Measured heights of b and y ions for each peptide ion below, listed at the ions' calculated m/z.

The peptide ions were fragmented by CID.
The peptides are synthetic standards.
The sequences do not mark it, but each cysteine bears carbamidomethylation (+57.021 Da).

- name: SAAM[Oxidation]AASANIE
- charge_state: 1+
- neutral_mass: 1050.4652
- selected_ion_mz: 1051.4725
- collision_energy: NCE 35
• 519.223 6 b6
• 604.294 1 y6
• 606.255 4 b7
• 675.331 4 y7
• 677.292 8 b8
• 791.335 12 b9
• 822.366 4 y8
• 893.403 4 y9
• 904.419 100 b10
//

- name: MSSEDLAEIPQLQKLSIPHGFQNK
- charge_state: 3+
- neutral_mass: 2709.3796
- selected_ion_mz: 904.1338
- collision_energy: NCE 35
• 414.212 2 y7^2
• 514.270 3 y9^2
• 550.181 3 b5
• 570.812 2 y10^2
• 593.304 4 y5
• 634.859 1 y11^2
• 663.265 4 b6
• 698.888 3 y12^2
• 730.363 2 y6
• 734.303 5 b7
• 755.430 5 y13^2
• 819.460 3 y14^2
• 827.416 36 y7
• 842.435 3 b15^2
• 863.345 8 b8
• 867.986 100 y15^2
• 885.951 3 b16^2
• 924.528 29 y16^2
• 940.500 5 y8
• 942.493 3 b17^2
• 976.429 10 b9
• 989.049 46 y17^2
• 991.019 4 b18^2
• 1024.568 62 y18^2
• 1027.532 10 y9
• 1059.549 2 b19^2
• 1081.110 23 y19^2
• 1138.624 23 y20^2
• 1140.616 4 y10
• 1161.594 1 b21^2
• 1203.145 10 y21^2
• 1225.623 2 b22^2
• 1246.661 16 y22^2
• 1268.711 1 y11
• 1282.644 2 b23^2
• 1290.177 9 y23^2
//

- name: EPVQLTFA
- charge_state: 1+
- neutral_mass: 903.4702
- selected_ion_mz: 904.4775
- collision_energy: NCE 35
• 326.171 5 b3
• 338.171 3 y3
• 451.255 3 y4
• 454.230 14 b4
• 567.314 34 b5
• 579.314 25 y5
• 668.361 47 b6
• 678.382 3 y6
• 775.435 2 y7
• 815.430 100 b7
//

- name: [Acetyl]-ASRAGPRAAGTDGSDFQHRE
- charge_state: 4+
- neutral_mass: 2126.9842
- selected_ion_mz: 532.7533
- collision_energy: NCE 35
• 221.114 3 y3^2
• 285.143 2 y4^2
• 294.163 3 b9^3
• 304.162 8 y2
• 357.188 1 b3
• 358.677 24 y5^2
• 369.704 3 b7^2
• 397.839 1 y10^3
• 405.222 1 b8^2
• 416.191 7 y6^2
• 440.741 2 b9^2
• 441.220 30 y3
• 459.707 4 y7^2
• 469.252 4 b10^2
• 485.247 2 b5
• 488.218 35 y8^2
• 516.238 1 y14^3
• 519.776 10 b11^2
• 520.578 5 b16^3
• 567.596 2 y16^3
• 569.279 19 y4
• 577.289 63 b12^2
• 591.275 2 y17^3
• 605.800 18 b13^2
• 608.951 4 b18^3
• 624.766 2 y11^2
• 649.316 15 b14^2
• 660.984 5 b19^3
• 695.803 2 y13^2
• 706.829 100 b15^2
• 716.347 7 y5
• 780.363 11 b16^2
• 831.374 4 y6
• 844.393 11 b17^2
//

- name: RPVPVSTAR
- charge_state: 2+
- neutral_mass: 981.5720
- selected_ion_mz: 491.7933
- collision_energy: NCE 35
• 175.119 25 y1
• 225.645 2 b4^2
• 246.156 2 y2
• 254.161 5 b2
• 315.682 10 y6^2
• 347.204 2 y3
• 353.230 15 b3
• 413.743 5 y8^2
• 434.236 5 y4
• 549.351 15 b5
• 630.357 52 y6
• 636.383 10 b6
• 729.425 10 y7
• 737.430 12 b7
• 808.468 35 b8
• 826.478 100 y8
//

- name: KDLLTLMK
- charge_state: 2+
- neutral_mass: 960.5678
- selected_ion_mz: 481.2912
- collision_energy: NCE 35
• 147.113 7 y1
• 244.129 7 b2
• 278.153 7 y2
• 357.213 4 b3
• 359.730 11 y6^2
• 391.237 7 y3
• 470.297 4 b4
• 492.285 11 y4
• 571.345 11 b5
• 605.369 15 y5
• 684.429 9 b6
• 718.453 48 y6
• 815.470 22 b7
• 833.480 100 y7
//

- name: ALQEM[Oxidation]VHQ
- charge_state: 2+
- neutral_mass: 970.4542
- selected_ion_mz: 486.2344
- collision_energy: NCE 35
• 147.076 1 y1
• 185.128 14 b2
• 265.623 2 y4^2
• 284.135 13 y2
• 313.187 11 b3
• 383.204 14 y3
• 394.174 100 y6^2
• 442.230 7 b4
• 450.716 11 y7^2
• 530.239 12 y4
• 589.265 8 b5
• 659.282 38 y5
• 688.333 9 b6
• 787.340 35 y6
• 825.392 5 b7
//

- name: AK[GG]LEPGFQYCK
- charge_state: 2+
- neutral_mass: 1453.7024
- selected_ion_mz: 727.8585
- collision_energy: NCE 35
• 307.143 3 y2
• 314.182 8 b2
• 427.266 14 b3
• 470.207 5 y3
• 556.309 30 b4
• 598.265 4 y4
• 654.806 4 b10^2
• 692.340 5 y10^2
• 710.383 6 b6
• 745.334 2 y5
• 802.355 3 y6
• 857.452 4 b7
• 899.408 100 y7
• 985.510 5 b8
• 1028.451 24 y8
• 1141.535 35 y9
• 1148.573 3 b9
• 1308.604 3 b10
//